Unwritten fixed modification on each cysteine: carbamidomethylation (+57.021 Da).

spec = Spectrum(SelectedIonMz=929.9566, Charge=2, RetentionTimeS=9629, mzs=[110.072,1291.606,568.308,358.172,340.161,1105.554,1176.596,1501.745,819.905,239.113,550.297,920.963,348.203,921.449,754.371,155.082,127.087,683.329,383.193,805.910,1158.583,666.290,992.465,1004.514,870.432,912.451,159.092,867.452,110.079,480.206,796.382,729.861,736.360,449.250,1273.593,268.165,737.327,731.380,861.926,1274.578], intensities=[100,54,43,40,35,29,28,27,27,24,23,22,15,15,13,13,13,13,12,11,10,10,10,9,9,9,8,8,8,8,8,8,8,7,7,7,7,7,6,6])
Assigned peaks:
y3	358.172
y5	568.308
y6	683.329
y7	754.371
y8	867.452
y9	1004.514
y14^2	796.382
b2	155.082
b3	268.165
b4	383.193
b9	992.465
b10	1105.554
b11	1176.596
b12	1291.606
b14	1501.745
b15^2	819.905
b16^2	870.432
y3-H2O	340.161
y5-H2O	550.297
y7-H2O	736.360
y13-H2O^2	729.861
b5-NH3	480.206
b6-NH3	666.290
b7-NH3	737.327
b11-H2O	1158.583
b12-H2O	1273.593
b12-NH3	1274.578
b16-NH3^2	861.926
a2	127.087
prec-H2O^2	920.963
prec-NH3^2	921.449
int(TH)	239.113
int(PLH)	348.203
int(PLHT)	449.250
imm H	110.072
imm W	159.092
Ranking:
#1 GPLDNWATHLADPLHTT - 99%
Formula: C83H123N23O26 | Matched intensity: 95% | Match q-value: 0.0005 | Observed mass: 1857.899 Da | Peptide ends: one end was not made by the enzyme

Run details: Sample origin: Physcomitrium patens. Sample conditions: material: protonema; treatment: high light; time: 1 h; mixed genotypes: wild type background (plastid roGFP2 sensor line) and gr1 knockout. The digest was prepared with trypsin. Run on Q Exactive, fragmented with HCD.